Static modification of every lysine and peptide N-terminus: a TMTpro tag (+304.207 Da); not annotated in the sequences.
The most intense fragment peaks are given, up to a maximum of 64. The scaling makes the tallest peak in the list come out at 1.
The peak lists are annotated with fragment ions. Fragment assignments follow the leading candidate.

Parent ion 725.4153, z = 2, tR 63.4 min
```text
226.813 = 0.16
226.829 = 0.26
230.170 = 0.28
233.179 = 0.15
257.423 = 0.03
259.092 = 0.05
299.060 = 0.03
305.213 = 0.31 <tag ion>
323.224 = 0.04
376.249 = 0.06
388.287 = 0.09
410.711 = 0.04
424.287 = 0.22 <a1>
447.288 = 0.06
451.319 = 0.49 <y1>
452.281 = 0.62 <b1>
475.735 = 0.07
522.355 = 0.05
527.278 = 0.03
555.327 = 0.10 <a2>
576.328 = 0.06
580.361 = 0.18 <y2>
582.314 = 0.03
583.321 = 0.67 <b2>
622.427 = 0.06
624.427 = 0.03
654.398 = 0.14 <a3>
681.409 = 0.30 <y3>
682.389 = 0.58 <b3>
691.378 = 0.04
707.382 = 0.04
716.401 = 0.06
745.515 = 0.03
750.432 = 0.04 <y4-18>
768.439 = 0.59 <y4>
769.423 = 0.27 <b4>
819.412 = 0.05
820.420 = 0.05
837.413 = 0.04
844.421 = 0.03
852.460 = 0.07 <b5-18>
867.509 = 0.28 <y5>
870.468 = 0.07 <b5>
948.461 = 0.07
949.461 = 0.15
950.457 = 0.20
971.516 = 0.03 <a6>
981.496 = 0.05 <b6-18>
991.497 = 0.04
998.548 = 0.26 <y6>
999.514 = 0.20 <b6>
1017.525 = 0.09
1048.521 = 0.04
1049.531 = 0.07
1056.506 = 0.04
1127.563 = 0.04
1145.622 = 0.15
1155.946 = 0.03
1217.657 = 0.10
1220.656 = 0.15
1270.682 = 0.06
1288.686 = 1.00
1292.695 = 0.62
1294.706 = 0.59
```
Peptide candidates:
* FMVSTEK [99%]
Mods: only the fixed ones; Chemical formula: C53[13C]14H110N10[15N]4O18S; Calculated monoisotopic mass: 1448.8194 Da; Matched intensity: 51%; Bonds covered: 6 of 6; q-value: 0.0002; Taxon: Bdellovibrio bacteriovorus; Observed mass: 1448.816 Da; Residues the ladder does not order: none

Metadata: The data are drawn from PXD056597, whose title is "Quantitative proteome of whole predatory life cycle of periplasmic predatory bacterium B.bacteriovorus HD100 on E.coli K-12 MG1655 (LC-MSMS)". Sample: Bdellovibrio bacteriovorus HD100. Sample details: strain: HD100 and K-12 MG1655; material: cell pellet; genotype: wild type; medium: Ca/HEPES buffer. Digestion enzyme: trypsin. What were the spectra measured on? Orbitrap Fusion Lumos.